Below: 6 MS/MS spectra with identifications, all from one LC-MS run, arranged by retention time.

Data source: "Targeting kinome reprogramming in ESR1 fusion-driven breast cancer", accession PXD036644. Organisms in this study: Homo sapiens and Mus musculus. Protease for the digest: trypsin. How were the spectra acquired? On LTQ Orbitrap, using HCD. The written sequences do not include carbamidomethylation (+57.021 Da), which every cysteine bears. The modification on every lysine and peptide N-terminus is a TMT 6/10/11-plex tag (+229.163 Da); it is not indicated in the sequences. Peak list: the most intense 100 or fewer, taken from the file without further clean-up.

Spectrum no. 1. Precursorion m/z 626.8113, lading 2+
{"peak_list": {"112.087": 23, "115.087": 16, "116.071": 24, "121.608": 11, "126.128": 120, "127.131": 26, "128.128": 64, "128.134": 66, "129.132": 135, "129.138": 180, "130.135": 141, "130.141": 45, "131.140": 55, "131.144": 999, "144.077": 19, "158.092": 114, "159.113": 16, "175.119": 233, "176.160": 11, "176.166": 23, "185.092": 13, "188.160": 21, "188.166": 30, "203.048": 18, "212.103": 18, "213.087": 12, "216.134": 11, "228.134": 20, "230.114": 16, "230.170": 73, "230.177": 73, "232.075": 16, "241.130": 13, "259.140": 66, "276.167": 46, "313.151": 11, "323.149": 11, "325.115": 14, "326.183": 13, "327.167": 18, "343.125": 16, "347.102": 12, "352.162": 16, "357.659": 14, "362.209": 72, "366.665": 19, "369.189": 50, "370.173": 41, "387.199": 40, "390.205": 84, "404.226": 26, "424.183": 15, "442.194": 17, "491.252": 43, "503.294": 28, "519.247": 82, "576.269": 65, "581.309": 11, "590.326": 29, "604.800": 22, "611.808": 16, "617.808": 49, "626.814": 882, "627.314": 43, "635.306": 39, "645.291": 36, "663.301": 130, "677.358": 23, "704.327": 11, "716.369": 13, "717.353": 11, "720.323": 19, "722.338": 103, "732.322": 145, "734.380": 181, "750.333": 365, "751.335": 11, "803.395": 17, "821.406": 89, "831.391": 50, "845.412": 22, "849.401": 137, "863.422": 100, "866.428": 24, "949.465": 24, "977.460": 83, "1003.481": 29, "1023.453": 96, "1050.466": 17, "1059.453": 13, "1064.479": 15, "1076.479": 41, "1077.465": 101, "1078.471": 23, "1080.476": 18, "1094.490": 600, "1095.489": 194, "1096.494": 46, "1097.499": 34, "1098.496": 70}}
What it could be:
1. CEGSSVQTR, 99%
PTMs: only the fixed ones
Chemical formula: C46[13C]4H86N15[15N]O19S
Calculated monoisotopic mass: 1251.6080 Da
Cleavages seen: 8 of 8
Annotated peaks: 175.119 y1; 276.167 y2; 404.226 y3; 503.294 y4; 590.326 y5; 677.358 y6; 734.380 y7; 863.422 y8; 390.205 b1; 519.247 b2; 576.269 b3; 663.301 b4; 750.333 b5; 849.401 b6; 977.460 b7; 158.092 y1-17; 259.140 y2-17; 387.199 y3-17; 716.369 y7-18; 717.353 y7-17; 845.412 y8-18; 645.291 b4-18; 732.322 b5-18; 831.391 b6-18; 362.209 a1; 491.252 a2; 635.306 a4; 722.338 a5; 821.406 a6; 949.465 a7; 617.808 parent-18^2; 626.814 parent^2; 212.103 QT-18 internal; 228.134 VQ internal; 230.114 QT internal; 112.087 immonium R-17; 230.170 intact tag; 126.128 reporter; 127.131 reporter; 128.128 reporter; 128.134 reporter; 129.132 reporter; 129.138 reporter; 130.135 reporter; 130.141 reporter; 131.140 reporter; 131.144 reporter; 627.314 parent^2 13C; 751.335 b5 13C

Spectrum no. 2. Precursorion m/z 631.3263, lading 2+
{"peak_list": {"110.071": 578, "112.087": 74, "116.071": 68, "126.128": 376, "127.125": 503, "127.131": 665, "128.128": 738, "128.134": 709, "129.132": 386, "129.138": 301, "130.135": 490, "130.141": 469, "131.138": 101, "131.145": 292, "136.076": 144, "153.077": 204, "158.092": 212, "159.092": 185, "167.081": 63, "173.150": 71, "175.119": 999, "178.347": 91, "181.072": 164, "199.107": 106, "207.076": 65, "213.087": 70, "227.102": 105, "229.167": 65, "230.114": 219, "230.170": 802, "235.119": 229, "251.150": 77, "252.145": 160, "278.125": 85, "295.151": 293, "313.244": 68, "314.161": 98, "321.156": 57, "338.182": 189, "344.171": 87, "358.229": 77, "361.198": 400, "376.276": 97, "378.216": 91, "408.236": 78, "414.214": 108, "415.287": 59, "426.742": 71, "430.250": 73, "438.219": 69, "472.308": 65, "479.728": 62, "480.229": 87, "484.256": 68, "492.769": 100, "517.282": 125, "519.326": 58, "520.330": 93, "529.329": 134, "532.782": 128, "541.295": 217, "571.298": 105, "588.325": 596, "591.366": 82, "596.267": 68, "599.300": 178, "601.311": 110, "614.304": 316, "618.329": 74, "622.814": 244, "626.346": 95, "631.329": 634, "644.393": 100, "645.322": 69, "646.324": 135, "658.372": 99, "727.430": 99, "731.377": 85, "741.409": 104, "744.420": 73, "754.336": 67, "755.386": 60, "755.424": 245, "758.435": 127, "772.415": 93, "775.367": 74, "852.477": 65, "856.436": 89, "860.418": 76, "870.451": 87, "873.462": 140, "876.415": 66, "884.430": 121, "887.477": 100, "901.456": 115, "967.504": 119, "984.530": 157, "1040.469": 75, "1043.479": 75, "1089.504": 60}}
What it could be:
1. QREEEWR, 90%
PTMs: only the fixed ones
Chemical formula: C51[13C]4H85N16[15N]O17
Calculated monoisotopic mass: 1260.6414 Da
Cleavages seen: 4 of 6
Annotated peaks: 175.119 y1; 361.198 y2; 358.229 b1; 772.415 b4; 901.456 b5; 158.092 y1-17; 344.171 y2-17; 626.346 b3-17; 755.386 b4-17; 884.430 b5-17; 744.420 a4; 873.462 a5; 622.814 parent-17^2; 631.329 parent^2; 112.087 immonium R-17; 159.092 immonium W; 230.170 intact tag; 126.128 reporter; 127.125 reporter; 127.131 reporter; 128.128 reporter; 128.134 reporter; 129.132 reporter; 129.138 reporter; 130.135 reporter; 130.141 reporter; 131.138 reporter; 131.145 reporter

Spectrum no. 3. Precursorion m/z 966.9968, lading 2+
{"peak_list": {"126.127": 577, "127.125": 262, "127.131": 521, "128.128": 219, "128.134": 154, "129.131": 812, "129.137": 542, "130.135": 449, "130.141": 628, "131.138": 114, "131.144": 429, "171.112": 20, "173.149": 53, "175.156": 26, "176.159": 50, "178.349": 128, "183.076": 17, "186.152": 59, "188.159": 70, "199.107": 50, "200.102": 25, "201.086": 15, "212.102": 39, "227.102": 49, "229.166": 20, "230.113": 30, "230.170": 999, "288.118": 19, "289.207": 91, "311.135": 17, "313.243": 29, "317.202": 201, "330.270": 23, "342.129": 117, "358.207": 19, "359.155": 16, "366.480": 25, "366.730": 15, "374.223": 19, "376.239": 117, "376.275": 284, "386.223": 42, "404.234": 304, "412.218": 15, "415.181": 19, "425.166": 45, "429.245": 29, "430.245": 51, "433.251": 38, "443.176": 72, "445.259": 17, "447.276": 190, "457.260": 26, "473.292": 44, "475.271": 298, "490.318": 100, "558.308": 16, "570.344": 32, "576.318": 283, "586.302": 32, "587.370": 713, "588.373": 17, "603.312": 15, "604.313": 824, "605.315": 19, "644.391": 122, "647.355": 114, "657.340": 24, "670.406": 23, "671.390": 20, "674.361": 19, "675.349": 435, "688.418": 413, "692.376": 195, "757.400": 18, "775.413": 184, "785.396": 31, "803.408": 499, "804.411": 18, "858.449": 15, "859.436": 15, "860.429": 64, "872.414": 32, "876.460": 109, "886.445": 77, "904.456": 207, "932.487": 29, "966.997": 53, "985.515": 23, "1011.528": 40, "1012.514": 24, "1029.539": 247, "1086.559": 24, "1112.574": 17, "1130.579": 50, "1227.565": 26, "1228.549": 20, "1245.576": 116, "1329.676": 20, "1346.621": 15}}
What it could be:
1. SSAEAQTPEDTPNK, 99%
PTMs: only the fixed ones
Chemical formula: C75[13C]8H135N19[15N]2O31
Calculated monoisotopic mass: 1931.9842 Da
Cleavages seen: 12 of 13
Protein's organism: Homo sapiens
Annotated peaks: 376.275 y1; 490.318 y2; 587.370 y3; 688.418 y4; 932.487 y6; 1029.539 y7; 1130.579 y8; 1329.676 y10; 317.202 b1; 404.234 b2; 475.271 b3; 604.313 b4; 675.349 b5; 803.408 b6; 904.456 b7; 1245.576 b10; 1346.621 b11; 473.292 y2-17; 570.344 y3-17; 670.406 y4-18; 671.390 y4-17; 1011.528 y7-18; 1012.514 y7-17; 1112.574 y8-18; 386.223 b2-18; 457.260 b3-18; 586.302 b4-18; 657.340 b5-18; 785.396 b6-18; 886.445 b7-18; 1227.565 b10-18; 1228.549 b10-17; 289.207 a1; 376.239 a2; 447.276 a3; 576.318 a4; 647.355 a5; 775.413 a6; 876.460 a7; 966.997 parent^2; 171.112 TP-28 internal; 183.076 AE-18 internal; 199.107 TP internal; 200.102 AQ internal; 201.086 AE internal; 212.102 PN internal; 227.102 PE internal; 230.113 QT internal; 288.118 SAE internal; 342.129 PED internal; 359.155 SAEA internal; 443.176 TPED internal; 230.170 intact tag; 126.127 reporter; 127.125 reporter; 127.131 reporter; 128.128 reporter; 128.134 reporter; 129.131 reporter; 129.137 reporter; 130.135 reporter; 130.141 reporter; 131.138 reporter; 131.144 reporter; 588.373 y3 13C; 605.315 b4 13C; 804.411 b6 13C

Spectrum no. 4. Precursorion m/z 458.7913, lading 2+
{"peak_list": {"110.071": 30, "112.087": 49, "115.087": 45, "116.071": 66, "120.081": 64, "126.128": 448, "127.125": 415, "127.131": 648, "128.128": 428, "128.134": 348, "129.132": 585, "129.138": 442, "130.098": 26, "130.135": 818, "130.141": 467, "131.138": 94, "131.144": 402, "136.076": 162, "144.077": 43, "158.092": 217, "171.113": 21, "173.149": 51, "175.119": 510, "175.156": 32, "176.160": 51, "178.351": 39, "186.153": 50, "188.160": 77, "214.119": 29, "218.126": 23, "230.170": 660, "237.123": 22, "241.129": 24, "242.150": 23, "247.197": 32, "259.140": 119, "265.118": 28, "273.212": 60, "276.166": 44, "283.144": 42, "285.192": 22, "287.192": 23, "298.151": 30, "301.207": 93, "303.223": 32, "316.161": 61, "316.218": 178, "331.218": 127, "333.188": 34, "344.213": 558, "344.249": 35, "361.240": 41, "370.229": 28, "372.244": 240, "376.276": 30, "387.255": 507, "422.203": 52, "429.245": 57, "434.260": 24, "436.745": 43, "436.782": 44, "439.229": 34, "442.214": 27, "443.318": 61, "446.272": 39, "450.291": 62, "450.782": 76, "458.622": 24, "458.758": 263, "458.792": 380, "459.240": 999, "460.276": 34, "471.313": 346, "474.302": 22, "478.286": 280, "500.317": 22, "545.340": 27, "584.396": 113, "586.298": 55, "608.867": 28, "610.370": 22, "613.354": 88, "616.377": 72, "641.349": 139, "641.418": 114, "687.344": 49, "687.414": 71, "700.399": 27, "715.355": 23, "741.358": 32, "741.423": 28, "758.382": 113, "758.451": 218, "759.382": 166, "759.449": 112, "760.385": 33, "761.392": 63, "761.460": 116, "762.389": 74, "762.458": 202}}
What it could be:
1. AAVLGTR, 90%
2. AAVIGTR, 5%
Leucine and isoleucine cannot be told apart here.
PTMs: only the fixed ones
Chemical formula: C37[13C]4H74N11[15N]O11
Calculated monoisotopic mass: 915.5705 Da
Cleavages seen: 6 of 6
Annotated peaks under the best match: 175.119 y1; 276.166 y2; 333.188 y3; 446.272 y4; 545.340 y5; 616.377 y6; 301.207 b1; 372.244 b2; 471.313 b3; 584.396 b4; 641.418 b5; 158.092 y1-17; 259.140 y2-17; 316.161 y3-17; 429.245 y4-17; 273.212 a1; 344.249 a2; 443.318 a3; 458.792 parent^2; 112.087 immonium R-17; 230.170 intact tag; 126.128 reporter; 127.125 reporter; 127.131 reporter; 128.128 reporter; 128.134 reporter; 129.132 reporter; 129.138 reporter; 130.135 reporter; 130.141 reporter; 131.138 reporter; 131.144 reporter

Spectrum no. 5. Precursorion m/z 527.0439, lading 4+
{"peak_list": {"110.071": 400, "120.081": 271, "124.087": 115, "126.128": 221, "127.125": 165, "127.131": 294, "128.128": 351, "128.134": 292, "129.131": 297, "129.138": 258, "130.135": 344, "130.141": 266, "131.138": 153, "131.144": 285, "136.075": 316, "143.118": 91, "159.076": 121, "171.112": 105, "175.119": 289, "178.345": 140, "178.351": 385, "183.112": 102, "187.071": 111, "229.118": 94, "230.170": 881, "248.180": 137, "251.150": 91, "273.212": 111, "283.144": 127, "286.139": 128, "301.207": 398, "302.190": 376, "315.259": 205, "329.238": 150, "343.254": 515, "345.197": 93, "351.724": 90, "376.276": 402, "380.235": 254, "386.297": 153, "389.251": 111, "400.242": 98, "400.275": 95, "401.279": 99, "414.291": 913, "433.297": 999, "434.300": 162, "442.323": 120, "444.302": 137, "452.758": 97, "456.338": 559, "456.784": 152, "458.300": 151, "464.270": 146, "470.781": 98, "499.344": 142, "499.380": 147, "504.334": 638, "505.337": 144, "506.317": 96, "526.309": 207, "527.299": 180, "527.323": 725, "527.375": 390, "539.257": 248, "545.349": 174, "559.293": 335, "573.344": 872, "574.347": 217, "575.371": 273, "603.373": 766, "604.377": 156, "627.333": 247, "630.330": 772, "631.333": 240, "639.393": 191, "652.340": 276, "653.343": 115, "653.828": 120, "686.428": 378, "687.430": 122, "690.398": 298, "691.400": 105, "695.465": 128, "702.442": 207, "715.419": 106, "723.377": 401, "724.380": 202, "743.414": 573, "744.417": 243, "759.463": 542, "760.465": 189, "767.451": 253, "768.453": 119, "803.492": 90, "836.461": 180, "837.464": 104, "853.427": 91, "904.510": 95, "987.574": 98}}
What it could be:
1. LTELLGESEHQLHLTR, 99%
PTMs: only the fixed ones
Chemical formula: C89[13C]4H154N25[15N]O29
Calculated monoisotopic mass: 2104.1480 Da
Cleavages seen: 10 of 15
Protein's organism: Homo sapiens
Annotated peaks: 175.119 y1; 389.251 y3; 639.393 y5; 767.451 y6; 904.510 y7; 452.758 y7^2; 653.828 y11^2; 343.254 b1; 444.302 b2; 573.344 b3; 686.428 b4; 315.259 a1; 545.349 a3; 110.071 immonium H; 230.170 intact tag; 126.128 reporter; 127.125 reporter; 127.131 reporter; 128.128 reporter; 128.134 reporter; 129.131 reporter; 129.138 reporter; 130.135 reporter; 130.141 reporter; 131.138 reporter; 131.144 reporter; 574.347 b3 13C; 687.430 b4 13C; 768.453 y6 13C

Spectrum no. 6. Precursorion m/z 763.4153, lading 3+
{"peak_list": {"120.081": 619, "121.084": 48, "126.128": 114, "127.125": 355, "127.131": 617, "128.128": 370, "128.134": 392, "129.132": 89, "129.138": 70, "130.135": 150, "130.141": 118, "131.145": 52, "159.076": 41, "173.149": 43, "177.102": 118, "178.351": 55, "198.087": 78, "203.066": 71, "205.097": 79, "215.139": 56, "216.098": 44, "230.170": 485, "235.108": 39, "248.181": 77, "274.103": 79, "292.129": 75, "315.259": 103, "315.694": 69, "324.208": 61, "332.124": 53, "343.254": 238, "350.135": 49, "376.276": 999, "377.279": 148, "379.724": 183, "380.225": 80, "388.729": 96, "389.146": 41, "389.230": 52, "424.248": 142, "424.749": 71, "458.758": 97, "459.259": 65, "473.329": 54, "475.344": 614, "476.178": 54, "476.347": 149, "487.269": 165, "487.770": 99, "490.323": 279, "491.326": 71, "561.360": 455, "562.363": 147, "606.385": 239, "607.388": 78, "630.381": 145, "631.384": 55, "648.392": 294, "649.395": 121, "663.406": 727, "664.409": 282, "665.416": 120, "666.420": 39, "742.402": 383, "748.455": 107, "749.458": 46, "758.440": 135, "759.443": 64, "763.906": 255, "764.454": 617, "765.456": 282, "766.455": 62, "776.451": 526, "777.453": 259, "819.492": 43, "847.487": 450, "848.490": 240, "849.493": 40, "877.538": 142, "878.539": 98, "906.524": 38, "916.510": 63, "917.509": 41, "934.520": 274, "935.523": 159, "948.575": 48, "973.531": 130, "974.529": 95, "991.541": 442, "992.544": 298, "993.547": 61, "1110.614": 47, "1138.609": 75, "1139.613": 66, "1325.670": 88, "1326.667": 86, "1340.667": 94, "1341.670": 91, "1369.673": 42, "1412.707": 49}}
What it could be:
1. IFASQASGFSDALTGMVK, 99%
PTMs: only the fixed ones
Chemical formula: C97[13C]8H168N22[15N]2O30S
Calculated monoisotopic mass: 2287.2288 Da
Cleavages seen: 15 of 17
Protein's organism: Homo sapiens
Annotated peaks: 376.276 y1; 475.344 y2; 606.385 y3; 663.406 y4; 877.538 y6; 948.575 y7; 343.254 b1; 490.323 b2; 561.360 b3; 648.392 b4; 776.451 b5; 847.487 b6; 934.520 b7; 991.541 b8; 1138.609 b9; 1340.667 b11; 630.381 b4-18; 758.440 b5-18; 916.510 b7-18; 973.531 b8-18; 315.259 a1; 748.455 a5; 819.492 a6; 906.524 a7; 1110.614 a9; 159.076 AS internal; 177.102 GF-28 internal; 198.087 SQ-18 internal; 203.066 SD internal; 205.097 GF internal; 215.139 LT internal; 216.098 SQ internal; 235.108 FS internal; 274.103 SDA internal; 292.129 SGF internal; 332.124 FSD-18 internal; 350.135 FSD internal; 120.081 immonium F; 230.170 intact tag; 126.128 reporter; 127.125 reporter; 127.131 reporter; 128.128 reporter; 128.134 reporter; 129.132 reporter; 129.138 reporter; 130.135 reporter; 130.141 reporter; 131.145 reporter; 121.084 immonium F 13C; 377.279 y1 13C; 476.347 y2 13C; 491.326 b2 13C; 562.363 b3 13C; 607.388 y3 13C; 631.384 b4-18 13C; 649.395 b4 13C; 664.409 y4 13C; 665.416 y4 13C2; 666.420 y4 13C3; 749.458 a5 13C; 759.443 b5-18 13C; 777.453 b5 13C; 848.490 b6 13C; 849.493 b6 13C2; 878.539 y6 13C; 917.509 b7-18 13C; 935.523 b7 13C; 974.529 b8-18 13C; 992.544 b8 13C; 993.547 b8 13C2; 1139.613 b9 13C; 1341.670 b11 13C